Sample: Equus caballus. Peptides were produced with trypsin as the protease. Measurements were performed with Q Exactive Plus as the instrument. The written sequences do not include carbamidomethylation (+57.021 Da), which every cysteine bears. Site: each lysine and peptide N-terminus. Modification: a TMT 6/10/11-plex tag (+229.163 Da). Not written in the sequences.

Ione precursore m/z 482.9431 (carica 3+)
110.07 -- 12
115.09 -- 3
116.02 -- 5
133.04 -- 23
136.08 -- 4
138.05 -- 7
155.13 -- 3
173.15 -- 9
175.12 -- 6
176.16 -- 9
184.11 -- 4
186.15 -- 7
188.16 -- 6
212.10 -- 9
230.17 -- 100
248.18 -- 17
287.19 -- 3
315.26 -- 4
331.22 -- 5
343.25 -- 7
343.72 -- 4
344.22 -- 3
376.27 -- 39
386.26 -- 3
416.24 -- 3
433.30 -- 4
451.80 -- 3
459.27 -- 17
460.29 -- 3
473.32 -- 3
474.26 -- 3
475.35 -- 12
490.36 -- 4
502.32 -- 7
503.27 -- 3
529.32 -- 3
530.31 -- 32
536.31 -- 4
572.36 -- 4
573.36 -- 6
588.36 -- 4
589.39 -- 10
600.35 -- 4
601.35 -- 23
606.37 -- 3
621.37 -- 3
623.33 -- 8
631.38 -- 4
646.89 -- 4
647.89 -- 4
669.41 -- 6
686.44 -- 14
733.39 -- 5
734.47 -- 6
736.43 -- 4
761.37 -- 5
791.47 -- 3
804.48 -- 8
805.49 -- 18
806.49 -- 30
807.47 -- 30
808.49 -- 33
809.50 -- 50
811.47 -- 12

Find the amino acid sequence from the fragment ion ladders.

The precursor m/z of 482.9431 at charge 3+ translates to a neutral mass of 1445.807 Da.

The y series goes from the C-terminus, and its starting value is water plus a proton (19.018):
y1 376.27: +357.25 = K(+229.16)
y2 475.35: +99.08 = V
y3 589.39: +114.04 = N
y4 686.44: +97.05 = P
Step from the final y ion to the whole peptide (MH+): 760.37 = a gap of unknown composition

Stepping through the b ions from the N-terminus, beginning from a proton (1.007):
b1 331.22: +330.21 = T with the terminal +229.16
b2 459.27: +128.05 = Q
b3 530.31: +71.04 = A
b4 601.35: +71.04 = A
b5 761.37: +160.02 = C(+57.02)

Record: peptide TQAACPNVK, matched; mass 1445.807 Da, calculated.

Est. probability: 0.99
Annotation:
230.17  tag ion
376.27  y1
530.31  b3
601.35  b4
133.04  imm(C(cam))
459.27  b2
686.44  y4
475.35  y2
589.39  y3
502.32  a3
669.41  y4-NH3
573.36  a4
761.37  b5
331.22  b1
733.39  a5
572.36  y3-NH3
343.72  y4++